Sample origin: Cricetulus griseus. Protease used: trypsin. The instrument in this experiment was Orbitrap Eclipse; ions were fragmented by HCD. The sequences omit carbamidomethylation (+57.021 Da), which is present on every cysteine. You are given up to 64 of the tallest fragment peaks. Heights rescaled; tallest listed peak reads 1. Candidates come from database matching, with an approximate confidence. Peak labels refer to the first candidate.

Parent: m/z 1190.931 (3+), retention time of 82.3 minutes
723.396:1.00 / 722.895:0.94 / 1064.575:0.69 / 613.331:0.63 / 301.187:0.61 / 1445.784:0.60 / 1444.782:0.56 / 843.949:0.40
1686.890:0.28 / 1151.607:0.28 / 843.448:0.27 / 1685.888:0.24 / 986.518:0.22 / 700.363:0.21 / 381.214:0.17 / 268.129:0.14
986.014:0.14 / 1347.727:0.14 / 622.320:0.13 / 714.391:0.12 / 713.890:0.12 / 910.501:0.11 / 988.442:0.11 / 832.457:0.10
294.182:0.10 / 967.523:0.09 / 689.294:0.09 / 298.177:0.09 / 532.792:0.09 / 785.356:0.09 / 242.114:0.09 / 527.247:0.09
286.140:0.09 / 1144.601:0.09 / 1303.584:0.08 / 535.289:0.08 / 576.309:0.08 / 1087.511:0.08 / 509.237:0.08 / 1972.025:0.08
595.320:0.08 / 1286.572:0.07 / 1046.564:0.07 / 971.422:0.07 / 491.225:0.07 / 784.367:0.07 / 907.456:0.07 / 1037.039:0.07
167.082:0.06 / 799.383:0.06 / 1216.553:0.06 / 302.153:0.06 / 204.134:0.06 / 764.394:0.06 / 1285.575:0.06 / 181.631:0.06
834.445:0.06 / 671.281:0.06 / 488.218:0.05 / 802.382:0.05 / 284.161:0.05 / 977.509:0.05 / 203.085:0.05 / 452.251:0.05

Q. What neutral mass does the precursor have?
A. Evaluating 3 × (m/z − 1.00728) gives 3569.771 Da.

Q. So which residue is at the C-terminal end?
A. Lysine (K).

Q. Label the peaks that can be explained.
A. 204.134 [y(2)]; 301.187 [y(3)]; 613.331 [y(7)]; 700.363 [y(8)]; 910.501 [y(10)]; 967.523 [y(11)]; 1064.575 [y(12)]; 532.792 [y(12)^2]; 1151.607 [y(13)]; 576.309 [y(13)^2]; 1347.727 [y(15)]; 1444.782 [y(16)]; 722.895 [y(16)^2]; 1685.888 [y(19)]; 843.448 [y(19)^2]; 986.014 [y(22)^2]; 203.085 [b(2)]; 302.153 [b(3)]; 488.218 [b(5)]; 689.294 [b(7)]; 802.382 [b(8)]; 988.442 [b(10)]; 1087.511 [b(11)]; 1216.553 [b(12)]; 1303.584 [b(13)]; 284.161 [y(3)-NH3]; 595.320 [y(7)-H2O]; 1046.564 [y(12)-H2O]; 713.890 [y(16)-H2O^2]; 834.445 [y(19)-H2O^2]; 977.509 [y(22)-NH3^2]; 671.281 [b(7)-H2O]; 784.367 [b(8)-H2O]; 785.356 [b(8)-NH3]; 971.422 [b(10)-NH3]; 1285.575 [b(13)-H2O]; 242.114 [internal PGS]; 286.140 [internal VAD]; 294.182 [internal PPV]; 298.177 [internal PVT]; 381.214 [internal SPPV]; 452.251 [internal PGPLS]; 527.247 [internal PSTPGS]; 535.289 [internal PGSPPV]; 714.391 [y(16)-H2O^2 isotope]; 723.396 [y(16)^2 isotope]; 843.949 [y(19)^2 isotope]; 986.518 [y(22)^2 isotope]; 1286.572 [b(13)-H2O isotope]; 1445.784 [y(16) isotope]; 1686.890 [y(19) isotope]

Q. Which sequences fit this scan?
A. AMVADNSIGEVESPVTPSTPGSPPVSPGPLSPGGTPGK
P(correct): 0.99

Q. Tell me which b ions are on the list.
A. b2, b3, b5, b7, b8, b10, b11, b12 and b13.

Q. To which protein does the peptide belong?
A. RELT-like protein 1 isoform X4 (LOC100773300, A0A9J7J865), residues 137 to 174.

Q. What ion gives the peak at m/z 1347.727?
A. The ion y(15) gives the peak at m/z 1347.727; it corresponds to the last 15 residues (PVSPGPLSPGGTPGK), charge 1+.